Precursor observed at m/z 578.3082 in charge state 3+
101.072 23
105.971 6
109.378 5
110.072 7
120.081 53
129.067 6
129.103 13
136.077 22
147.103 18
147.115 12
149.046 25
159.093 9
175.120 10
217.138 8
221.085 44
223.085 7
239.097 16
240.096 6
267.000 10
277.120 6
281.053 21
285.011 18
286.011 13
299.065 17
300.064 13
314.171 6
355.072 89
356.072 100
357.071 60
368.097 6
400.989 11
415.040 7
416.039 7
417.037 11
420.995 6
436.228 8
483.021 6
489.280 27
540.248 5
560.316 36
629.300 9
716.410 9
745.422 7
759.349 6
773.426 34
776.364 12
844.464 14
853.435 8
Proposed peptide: QDSNIAFLAGGVAGAVSR
Assignment confidence: 0.99
Monoisotopic mass: 1731.8904 Da; Mass error: +7.1 ppm; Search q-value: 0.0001; Protein: Uncharacterized mitochondrial carrier YPR011C (YPR011C, Q12251); Protein positions: 20-37; Species: Saccharomyces cerevisiae
Labelled peaks:
101.072,a1
120.081,imm(F)
175.120,y1
489.280,y5
540.248,b5-H2O
560.316,y6
629.300,b6
716.410,y8
745.422,y16^2
759.349,b7-NH3
773.426,y9
776.364,b7
844.464,y10

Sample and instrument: The material is from Saccharomyces cerevisiae. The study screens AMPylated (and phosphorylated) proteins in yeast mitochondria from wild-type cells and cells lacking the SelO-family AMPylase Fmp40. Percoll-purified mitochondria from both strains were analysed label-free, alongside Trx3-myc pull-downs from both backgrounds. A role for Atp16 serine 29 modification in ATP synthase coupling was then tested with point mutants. Recorded for this sample: material: mitochondria; genotype: fmp40 deletion; method: Orbitrap Exploris 480, DDA positive mode. Protease for the digest: trypsin. MS2 fragmentation method: HCD.